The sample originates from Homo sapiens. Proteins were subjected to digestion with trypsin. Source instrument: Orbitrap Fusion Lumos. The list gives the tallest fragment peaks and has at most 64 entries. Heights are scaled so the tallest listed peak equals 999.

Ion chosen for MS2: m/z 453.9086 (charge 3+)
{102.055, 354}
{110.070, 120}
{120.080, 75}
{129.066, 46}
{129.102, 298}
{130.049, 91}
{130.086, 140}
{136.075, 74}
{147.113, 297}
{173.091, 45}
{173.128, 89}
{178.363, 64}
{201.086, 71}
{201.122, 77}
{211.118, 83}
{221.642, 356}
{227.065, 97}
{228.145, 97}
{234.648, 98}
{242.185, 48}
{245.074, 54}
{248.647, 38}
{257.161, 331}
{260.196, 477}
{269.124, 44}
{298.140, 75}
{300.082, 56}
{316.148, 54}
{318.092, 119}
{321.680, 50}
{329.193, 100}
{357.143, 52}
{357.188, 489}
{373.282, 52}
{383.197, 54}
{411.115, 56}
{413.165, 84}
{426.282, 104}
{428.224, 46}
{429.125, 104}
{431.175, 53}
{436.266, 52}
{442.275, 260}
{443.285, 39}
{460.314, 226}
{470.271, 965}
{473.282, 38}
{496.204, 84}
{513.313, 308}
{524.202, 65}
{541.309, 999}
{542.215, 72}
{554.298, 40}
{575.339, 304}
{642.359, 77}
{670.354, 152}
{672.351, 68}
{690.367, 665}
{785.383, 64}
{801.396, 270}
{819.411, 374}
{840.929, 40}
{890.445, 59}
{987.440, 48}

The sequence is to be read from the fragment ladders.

The neutral mass is 1358.704 Da for the 3+ precursor at m/z 453.9086.

y ladder as read from the C-terminus, with water plus a proton (19.018) as the base:
y1 147.113: +128.095 = K
y2 260.196: +113.083 = L/I
y3 373.282: +113.086 = L/I
y4 460.314: +87.032 = S
y5 575.339: +115.025 = D
y6 690.367: +115.028 = D
y7 819.411: +129.044 = E
y8 890.445: +71.034 = A
Intact peptide (MH+) less the final y ion: 469.27 = an unresolved gap

With a proton (1.007) as the starting point, the b ladder from the N-terminus reads:
b2 228.145: +227.138 = a gap (could be A + R, or L/I + N, or Q + V, in either order)
b3 357.188: +129.043 = E
b4 470.271: +113.083 = L/I
b5 541.309: +71.038 = A
b6 670.354: +129.045 = E
b7 785.383: +115.029 = D
b9 987.440: +202.057 = a gap (could be D + S, in either order)
From the final b ion to the whole peptide (MH+ minus water): 354.26 = an unresolved gap

So far the sequence reads (227.138 Da)ELAEDDSLLK, with masses in place of the unread parts. Read L as L or I.

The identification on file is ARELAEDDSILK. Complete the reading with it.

227.138 = AR (calculated 227.138)
The whole peptide comes to 1358.704 Da, against 1358.704 measured.

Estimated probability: 99%
Peak identities:
  147.11 y1
  260.20 y2
  373.28 y3
  460.31 y4
  575.34 y5
  690.37 y6
  819.41 y7
  890.45 y8
  228.15 b2
  357.19 b3
  470.27 b4
  541.31 b5
  670.35 b6
  785.38 b7
  987.44 b9
  129.10 y1-H2O
  130.09 y1-NH3
  242.19 y2-H2O
  443.29 y4-NH3
  672.35 y6-H2O
  801.40 y7-H2O
  211.12 b2-NH3
  329.19 a3
  442.28 a4
  513.31 a5
  642.36 a6
  173.09 internal AE-CO
  173.13 internal SI-CO
  201.09 internal AE
  201.12 internal SI
  227.07 internal ED-H2O
  245.07 internal ED
  298.14 internal DSI-H2O
  300.08 internal DDS-H2O
  316.15 internal DSI
  318.09 internal DDS
  431.18 internal DDSI
  102.06 imm. E